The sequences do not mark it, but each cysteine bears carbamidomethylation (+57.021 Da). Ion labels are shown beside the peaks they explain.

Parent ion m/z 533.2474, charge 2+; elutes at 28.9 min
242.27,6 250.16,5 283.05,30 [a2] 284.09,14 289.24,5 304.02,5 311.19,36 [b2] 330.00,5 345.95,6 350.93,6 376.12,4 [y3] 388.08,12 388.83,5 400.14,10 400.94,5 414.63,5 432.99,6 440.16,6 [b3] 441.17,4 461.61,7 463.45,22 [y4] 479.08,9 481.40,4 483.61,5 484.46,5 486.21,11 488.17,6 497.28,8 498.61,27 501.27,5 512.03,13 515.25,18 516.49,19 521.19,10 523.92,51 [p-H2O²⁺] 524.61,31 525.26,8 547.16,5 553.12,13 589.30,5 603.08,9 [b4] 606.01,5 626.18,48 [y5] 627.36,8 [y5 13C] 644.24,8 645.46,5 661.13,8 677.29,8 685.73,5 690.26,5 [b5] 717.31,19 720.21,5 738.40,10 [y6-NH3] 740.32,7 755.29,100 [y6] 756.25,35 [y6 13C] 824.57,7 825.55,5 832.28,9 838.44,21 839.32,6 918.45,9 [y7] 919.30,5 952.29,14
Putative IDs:
  FYEYSTQK	confident
PTMs: none; Precursor mass error: -1.2 ppm; Matched intensity: 46%; Bonds covered: 5 of 7; Precursor neutral mass: 1064.480 Da; Stretches of unproven order: T6-K8

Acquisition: Only two runs are present: one labelled as a control and one labelled 'PDSSalt', probably a salt treatment or a different sample type. Enzymatic digestion was performed using trypsin. Fragmentation was done with CID. The fragment scans are low resolution (about ±0.5 m/z).